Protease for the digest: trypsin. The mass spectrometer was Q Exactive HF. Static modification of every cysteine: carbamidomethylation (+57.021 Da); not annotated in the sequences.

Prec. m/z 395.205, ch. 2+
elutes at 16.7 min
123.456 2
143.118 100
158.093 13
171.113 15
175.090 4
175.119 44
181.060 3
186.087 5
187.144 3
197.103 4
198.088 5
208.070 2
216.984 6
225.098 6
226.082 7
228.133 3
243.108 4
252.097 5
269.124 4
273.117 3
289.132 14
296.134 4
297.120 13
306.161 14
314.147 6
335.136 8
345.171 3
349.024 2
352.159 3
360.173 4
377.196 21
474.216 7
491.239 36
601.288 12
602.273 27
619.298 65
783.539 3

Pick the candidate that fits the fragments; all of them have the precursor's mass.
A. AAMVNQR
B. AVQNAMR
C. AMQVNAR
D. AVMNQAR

B, which is AVQNAMR.

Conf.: 0.99
Identified fragments:
a2	143.118
y1-NH3	158.093
b2	171.113
y1	175.119
int NA	186.087
int VQ	228.133
int QN	243.108
y2-NH3	289.132
y2	306.161
int QNA	314.147
y3-NH3	360.173
y3	377.196
y4-NH3	474.216
y4	491.239
y5-NH3	602.273
y5	619.298